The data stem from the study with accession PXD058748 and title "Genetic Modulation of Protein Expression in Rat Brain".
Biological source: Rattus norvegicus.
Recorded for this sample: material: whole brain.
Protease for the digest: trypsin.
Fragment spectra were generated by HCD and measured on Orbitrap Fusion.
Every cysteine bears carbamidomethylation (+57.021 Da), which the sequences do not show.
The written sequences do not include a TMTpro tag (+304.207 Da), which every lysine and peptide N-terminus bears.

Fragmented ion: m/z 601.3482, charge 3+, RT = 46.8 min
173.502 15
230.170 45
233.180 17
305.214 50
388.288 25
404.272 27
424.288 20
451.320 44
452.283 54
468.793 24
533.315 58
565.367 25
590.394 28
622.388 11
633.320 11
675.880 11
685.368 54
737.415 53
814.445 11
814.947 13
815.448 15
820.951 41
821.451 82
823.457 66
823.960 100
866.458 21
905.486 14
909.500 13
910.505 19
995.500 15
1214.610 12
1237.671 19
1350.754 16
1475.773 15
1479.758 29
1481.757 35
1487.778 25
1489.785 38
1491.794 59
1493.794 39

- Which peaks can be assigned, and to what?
  451.320 [y1 +K], 404.272 [y4²⁺ +TVR], 468.793 [y5²⁺ +E], 533.315 [y6²⁺ +E], 1237.671 [y8 +GD], 1350.754 [y9 +L], 675.880 [y9²⁺], 452.283 [b1 +F], 565.367 [b2 +L], 622.388 [b3 +G], 737.415 [b4 +D], 866.458 [b5 +E], 995.500 [b6 +E], 590.394 [y2-NH3], 424.288 [a1], 305.214 [cleaved tag]

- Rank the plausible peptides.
  FLGDEETVRK
ID confidence: confident, 99%

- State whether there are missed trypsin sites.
  The sequence shows 1: after R9.

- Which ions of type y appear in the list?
  y1, y4, y5, y6, y8 and y9.